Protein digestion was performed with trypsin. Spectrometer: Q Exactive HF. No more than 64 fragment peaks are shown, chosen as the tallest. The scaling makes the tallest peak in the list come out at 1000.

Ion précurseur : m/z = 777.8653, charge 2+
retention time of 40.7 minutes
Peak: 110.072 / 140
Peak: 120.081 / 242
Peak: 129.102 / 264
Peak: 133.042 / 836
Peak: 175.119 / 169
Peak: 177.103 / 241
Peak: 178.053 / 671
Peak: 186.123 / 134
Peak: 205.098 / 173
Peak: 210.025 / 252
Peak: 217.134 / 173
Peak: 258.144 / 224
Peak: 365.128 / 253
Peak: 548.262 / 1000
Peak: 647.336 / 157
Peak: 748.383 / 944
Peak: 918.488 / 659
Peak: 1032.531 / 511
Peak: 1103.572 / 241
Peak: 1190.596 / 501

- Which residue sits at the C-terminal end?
  Lysine, written K.

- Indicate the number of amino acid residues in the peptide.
  It contains 15 residues.

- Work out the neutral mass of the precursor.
  It is 1553.716 Da, since (m/z − 1.00728) × 2 gives that value.

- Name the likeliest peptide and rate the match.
  GFC[Carbamidomethyl]SANGITVSADQK - 99%

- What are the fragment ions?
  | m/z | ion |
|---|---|
| 548.262 | y5 |
| 647.336 | y6 |
| 748.383 | y7 |
| 918.488 | y9 |
| 1032.531 | y10 |
| 1103.572 | y11 |
| 1190.596 | y12 |
| 205.098 | b2 |
| 365.128 | b3 |
| 129.102 | y1-H2O |
| 258.144 | y2-NH3 |
| 177.103 | a2 |
| 120.081 | imm(F) |
| 133.042 | imm(C(cam)) |

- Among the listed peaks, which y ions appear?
  y5, y6, y7, y9, y10, y11 and y12.

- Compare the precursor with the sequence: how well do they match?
  Error in ppm: +1.1 (calculated m/z 777.8645).

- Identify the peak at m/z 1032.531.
  Ion: y10. m/z: 1032.531. Corresponds to the last 10 residues (NGITVSADQK), charge 1+.